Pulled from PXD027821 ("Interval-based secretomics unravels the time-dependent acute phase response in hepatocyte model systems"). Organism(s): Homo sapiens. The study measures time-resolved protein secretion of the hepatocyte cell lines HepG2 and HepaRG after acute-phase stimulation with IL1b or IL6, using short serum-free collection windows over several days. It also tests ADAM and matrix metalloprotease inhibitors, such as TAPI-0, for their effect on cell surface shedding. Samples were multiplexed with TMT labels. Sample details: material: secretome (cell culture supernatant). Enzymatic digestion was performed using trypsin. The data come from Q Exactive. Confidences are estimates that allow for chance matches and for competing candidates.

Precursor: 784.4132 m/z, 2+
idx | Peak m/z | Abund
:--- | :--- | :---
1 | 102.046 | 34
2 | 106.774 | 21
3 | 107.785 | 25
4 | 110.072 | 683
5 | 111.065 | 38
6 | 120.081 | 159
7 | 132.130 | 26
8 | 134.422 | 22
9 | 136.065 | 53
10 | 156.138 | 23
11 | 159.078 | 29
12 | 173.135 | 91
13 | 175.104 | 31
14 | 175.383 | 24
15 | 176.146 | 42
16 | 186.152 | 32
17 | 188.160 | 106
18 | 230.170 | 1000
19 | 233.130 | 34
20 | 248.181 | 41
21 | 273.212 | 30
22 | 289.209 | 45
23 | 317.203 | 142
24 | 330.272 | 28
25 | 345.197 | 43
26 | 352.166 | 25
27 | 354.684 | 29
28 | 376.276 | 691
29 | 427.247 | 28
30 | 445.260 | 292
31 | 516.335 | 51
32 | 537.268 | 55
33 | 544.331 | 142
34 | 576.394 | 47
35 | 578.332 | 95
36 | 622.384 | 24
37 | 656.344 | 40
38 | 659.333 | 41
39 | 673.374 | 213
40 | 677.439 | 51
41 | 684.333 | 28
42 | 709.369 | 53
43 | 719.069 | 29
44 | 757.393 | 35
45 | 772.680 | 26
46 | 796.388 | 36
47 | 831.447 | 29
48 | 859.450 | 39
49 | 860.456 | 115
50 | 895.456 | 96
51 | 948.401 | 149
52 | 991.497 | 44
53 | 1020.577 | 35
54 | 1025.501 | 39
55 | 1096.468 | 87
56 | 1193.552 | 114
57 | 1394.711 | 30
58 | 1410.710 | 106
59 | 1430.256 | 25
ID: (tmt)-SQVEWMSDK(tmt), probability 99%
Mods: a TMT 6/10/11-plex tag on the N-terminus and a TMT 6/10/11-plex tag on K9; Calculated monoisotopic mass: 1566.8118 Da; Mass error: +0.0 ppm; Bonds covered: 7 of 8; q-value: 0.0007; Source protein: Cleavage and polyadenylation specificity factor subunit 2 (CPSF2, Q9P2I0); Organism: Homo sapiens
Marked peaks:
| m/z | ion |
|---|---|
| 230.17 | whole tag |
| 289.21 | a1 |
| 317.20 | b1 |
| 376.28 | y1 |
| 427.25 | b2-18 |
| 445.26 | b2 |
| 516.34 | a3 |
| 544.33 | b3 |
| 578.33 | y3 |
| 656.34 | b4-17 |
| 673.37 | b4 |
| 709.37 | y4 |
| 859.45 | b5 |
| 895.46 | y5 |